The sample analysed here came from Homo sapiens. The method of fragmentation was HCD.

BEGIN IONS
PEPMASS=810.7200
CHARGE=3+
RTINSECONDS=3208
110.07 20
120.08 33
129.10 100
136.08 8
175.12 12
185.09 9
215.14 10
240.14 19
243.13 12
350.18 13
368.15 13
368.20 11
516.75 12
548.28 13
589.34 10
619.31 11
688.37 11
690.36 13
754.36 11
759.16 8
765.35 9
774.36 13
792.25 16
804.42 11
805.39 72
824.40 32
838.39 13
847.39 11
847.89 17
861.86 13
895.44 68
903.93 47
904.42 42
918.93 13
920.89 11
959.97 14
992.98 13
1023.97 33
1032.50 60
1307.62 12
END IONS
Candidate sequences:
1. [-17.0265]-QKQQQLEQEQFHAFEEMIR, confident
Monoisotopic mass: 2429.1434 Da | Precursor error: -2.1 ppm | Protein match: STAM-binding protein (STAMBP, O95630) | Position in protein: 152-170 | Species: Homo sapiens | Observed mass: 2429.138 Da | Stretches of unproven order: Q1-K2, E7-E9, Q10-F11, F14-E15, E16-I18
Peak labels: 110.07 = imm(H); 120.08 = imm(F); 175.12 = y1; 215.14 = internal-LE-CO; 240.14 = b2; 243.13 = internal-LE; 350.18 = b3-H2O; 368.20 = b3; 516.75 = y8(2+); 548.28 = y4; 774.36 = y12-NH3(2+); 824.40 = y6; 838.39 = y13-H2O(2+); 847.39 = y13(2+); 847.89 = y13(2+) 13C; 895.44 = y7; 903.93 = y14(2+); 1032.50 = y8; 1307.62 = y10